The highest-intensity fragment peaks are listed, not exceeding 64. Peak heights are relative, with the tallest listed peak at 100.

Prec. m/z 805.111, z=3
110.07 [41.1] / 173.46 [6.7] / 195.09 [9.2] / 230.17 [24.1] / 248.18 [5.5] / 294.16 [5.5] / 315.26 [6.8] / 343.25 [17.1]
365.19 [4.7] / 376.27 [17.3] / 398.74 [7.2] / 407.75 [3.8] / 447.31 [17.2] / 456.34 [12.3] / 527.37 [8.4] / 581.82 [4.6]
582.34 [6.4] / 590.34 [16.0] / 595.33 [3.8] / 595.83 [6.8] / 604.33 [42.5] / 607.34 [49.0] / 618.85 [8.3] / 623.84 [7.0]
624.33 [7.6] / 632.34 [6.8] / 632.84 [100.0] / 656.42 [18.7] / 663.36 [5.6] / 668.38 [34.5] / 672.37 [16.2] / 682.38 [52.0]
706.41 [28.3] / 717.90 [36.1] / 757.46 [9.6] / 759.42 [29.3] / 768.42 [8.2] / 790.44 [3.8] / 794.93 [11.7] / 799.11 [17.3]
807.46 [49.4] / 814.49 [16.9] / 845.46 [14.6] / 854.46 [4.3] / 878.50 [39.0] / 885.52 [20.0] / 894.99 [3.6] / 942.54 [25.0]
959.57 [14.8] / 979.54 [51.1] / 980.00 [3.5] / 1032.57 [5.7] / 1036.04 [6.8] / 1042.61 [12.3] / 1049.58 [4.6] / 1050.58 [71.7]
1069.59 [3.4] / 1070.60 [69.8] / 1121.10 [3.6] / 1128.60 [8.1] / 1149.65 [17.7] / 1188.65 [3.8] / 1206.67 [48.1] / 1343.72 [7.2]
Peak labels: y1+ 376.27; y2+ 447.31; y3+ 607.34; y4+ 706.41; y5+ 807.46; y6+ 878.50; y7+ 979.54; y8+ 1050.58; y9+ 1149.65; y10+ 1206.67; y11+ 1343.72; y11++ 672.37; y19++ 1036.04; b1+ 343.25; b2+ 456.34; b3+ 527.37; b4+ 656.42; b5+ 757.46; b6+ 814.49; b7+ 885.52; b8+ 942.54; b9+ 1070.60; b10++ 604.33; b11++ 632.84; b12++ 682.38; b13++ 717.90; b14++ 768.42; b16++ 854.46; y8-H2O+ 1032.57; y10-H2O+ 1188.65; y11-H2O++ 663.36; b10-H2O++ 595.33; b10-NH3++ 595.83; b11-H2O++ 623.84; b11-NH3++ 624.33; b14-H2O++ 759.42; b15-H2O++ 794.93; b16-H2O++ 845.46; b17-H2O++ 894.99; a1+ 315.26; a9+ 1042.61; p-H2O+++ 799.11; internal HG 195.09; internal HGV 294.16; internal HGVA 365.19; immonium H 110.07; whole tag 230.17
Interpretation: [TMT6plex]-IIAETGAGQHGVATATVC[Carbamidomethyl]AK[TMT6plex]
Assignment confidence: 0.99
Runners-up: -
Chemical formula: C98[13C]8H179N27[15N]2O32S; Theoretical neutral mass: 2412.3201 Da; Protein: Tryptophan synthase (CTHT_0000630, G0RYU7); Position in protein: 407-426; Organism: Chaetomium thermophilum; Neutral mass: 2412.311 Da

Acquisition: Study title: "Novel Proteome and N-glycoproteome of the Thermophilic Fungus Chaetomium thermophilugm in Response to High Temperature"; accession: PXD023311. The sample was sourced from Thermochaetoides thermophila. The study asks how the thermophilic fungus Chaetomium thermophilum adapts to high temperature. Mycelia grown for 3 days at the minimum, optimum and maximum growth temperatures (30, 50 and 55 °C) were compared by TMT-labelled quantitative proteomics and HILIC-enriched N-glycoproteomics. Sample details: strain: CGMCC 3.17990; material: mycelium; medium: CCM medium; time: 3 days growth; temperature: 30, 50 and 55 °C mixed in one TMT set; fraction: 10. Enzyme used for proteolysis: trypsin. How were the spectra acquired? On Q Exactive Plus, using HCD.